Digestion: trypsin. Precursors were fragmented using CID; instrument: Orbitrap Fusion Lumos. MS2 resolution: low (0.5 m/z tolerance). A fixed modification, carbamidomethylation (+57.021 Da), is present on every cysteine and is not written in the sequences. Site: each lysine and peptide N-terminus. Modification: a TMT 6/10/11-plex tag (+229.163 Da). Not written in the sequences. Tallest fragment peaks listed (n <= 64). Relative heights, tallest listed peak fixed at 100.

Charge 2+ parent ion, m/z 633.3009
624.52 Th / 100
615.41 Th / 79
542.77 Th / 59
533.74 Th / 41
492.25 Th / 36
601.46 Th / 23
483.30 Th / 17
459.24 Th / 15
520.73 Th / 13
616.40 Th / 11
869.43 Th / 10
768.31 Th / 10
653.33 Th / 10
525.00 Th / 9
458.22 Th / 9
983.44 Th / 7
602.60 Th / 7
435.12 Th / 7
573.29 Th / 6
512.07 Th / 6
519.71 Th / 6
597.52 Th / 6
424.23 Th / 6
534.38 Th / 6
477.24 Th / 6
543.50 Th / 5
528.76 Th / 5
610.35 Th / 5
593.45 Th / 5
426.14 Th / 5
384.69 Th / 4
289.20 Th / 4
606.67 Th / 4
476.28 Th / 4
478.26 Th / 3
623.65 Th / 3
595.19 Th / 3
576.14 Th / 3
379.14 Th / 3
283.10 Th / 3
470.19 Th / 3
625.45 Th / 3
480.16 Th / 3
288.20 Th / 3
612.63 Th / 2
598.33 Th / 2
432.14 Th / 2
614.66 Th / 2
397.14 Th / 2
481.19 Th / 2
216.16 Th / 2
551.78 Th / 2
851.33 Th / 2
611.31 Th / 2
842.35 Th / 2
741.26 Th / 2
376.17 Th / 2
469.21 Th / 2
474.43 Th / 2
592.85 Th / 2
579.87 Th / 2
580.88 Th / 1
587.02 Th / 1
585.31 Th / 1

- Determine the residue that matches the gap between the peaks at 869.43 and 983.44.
  The gap comes to 114.01. The residue that fits is asparagine (N), residue mass 114.04.

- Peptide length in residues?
  9 residues.

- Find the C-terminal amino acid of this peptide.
  Tyrosine, written Y.

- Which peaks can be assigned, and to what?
  283.10 → y2
379.14 → y3-H2O
397.14 → y3
424.23 → b2
480.16 → y4-H2O
483.30 → b7-H2O++
492.25 → b7++
533.74 → b8-H2O++
542.77 → b8++
595.19 → y5-H2O
624.52 → p-H2O++
653.33 → b4
768.31 → b5
869.43 → b6
983.44 → b7

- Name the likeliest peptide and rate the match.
  GHTQDTNTY 99%